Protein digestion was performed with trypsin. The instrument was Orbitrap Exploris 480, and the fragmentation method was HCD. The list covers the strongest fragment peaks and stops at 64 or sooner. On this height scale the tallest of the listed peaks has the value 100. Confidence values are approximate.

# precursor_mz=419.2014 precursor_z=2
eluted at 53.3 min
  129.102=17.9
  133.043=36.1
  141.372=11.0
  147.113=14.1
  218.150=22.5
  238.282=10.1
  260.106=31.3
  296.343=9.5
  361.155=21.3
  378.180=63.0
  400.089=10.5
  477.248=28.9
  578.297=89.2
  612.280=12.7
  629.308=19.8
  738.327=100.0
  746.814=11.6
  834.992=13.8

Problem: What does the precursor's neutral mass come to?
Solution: 836.388 Da, the result of (m/z minus 1.00728) times 2.

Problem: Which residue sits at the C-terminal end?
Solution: Lysine (K)

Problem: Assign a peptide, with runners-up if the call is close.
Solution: VC[Carbamidomethyl]TVC[Carbamidomethyl]AK
Certainty: very high

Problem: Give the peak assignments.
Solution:
  129.102 y1-18
  133.043 Imm-C(cam)
  147.113 y1
  218.150 y2
  260.106 b2
  361.155 b3
  378.180 y3
  477.248 y4
  578.297 y5
  738.327 y6